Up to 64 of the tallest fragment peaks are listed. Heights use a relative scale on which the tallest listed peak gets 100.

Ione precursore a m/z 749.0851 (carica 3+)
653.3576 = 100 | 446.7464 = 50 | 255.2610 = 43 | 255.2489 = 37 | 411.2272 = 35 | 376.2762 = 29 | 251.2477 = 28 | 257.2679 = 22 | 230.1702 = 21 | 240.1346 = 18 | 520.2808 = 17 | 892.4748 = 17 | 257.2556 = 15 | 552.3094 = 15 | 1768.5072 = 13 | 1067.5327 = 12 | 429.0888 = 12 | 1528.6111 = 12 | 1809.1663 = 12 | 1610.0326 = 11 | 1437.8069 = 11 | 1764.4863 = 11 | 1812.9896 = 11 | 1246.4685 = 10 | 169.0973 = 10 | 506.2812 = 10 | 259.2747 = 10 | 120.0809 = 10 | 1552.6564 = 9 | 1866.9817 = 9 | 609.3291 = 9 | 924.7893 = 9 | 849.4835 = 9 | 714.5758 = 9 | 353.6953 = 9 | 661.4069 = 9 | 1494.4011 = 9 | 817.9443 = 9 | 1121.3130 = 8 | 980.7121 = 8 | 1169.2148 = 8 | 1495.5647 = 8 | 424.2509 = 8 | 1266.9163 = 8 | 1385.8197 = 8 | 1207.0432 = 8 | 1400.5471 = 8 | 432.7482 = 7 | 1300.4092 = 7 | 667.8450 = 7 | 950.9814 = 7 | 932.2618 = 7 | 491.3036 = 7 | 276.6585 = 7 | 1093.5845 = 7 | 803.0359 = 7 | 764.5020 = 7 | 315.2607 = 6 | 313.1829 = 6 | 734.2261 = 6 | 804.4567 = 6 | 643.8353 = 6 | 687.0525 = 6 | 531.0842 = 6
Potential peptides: {"(+229.16)-GHQTPAAFLIMTSGLDK(+229.16)": "99%"}
Share of listed intensity explained: 38%
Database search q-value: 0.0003
Precursor neutral mass: 2244.233 Da
Matched peaks: 376.2762 -> y1+; 491.3036 -> y2+; 661.4069 -> y4+; 849.4835 -> y6+; 424.2509 -> b2+; 552.3094 -> b3+; 276.6585 -> b3++; 653.3576 -> b4+; 411.2272 -> b6++; 446.7464 -> b7++; 520.2808 -> b8++; 240.1346 -> int PAA; 120.0809 -> imm(F); 230.1702 -> cleaved tag

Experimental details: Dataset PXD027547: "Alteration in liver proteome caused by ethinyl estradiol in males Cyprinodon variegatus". Sample origin: Cyprinodon variegatus. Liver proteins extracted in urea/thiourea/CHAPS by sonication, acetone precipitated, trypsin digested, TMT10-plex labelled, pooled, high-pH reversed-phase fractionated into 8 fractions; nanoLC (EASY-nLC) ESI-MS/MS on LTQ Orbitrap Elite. Proteins were subjected to digestion with trypsin. Which instrument? LTQ Orbitrap Elite.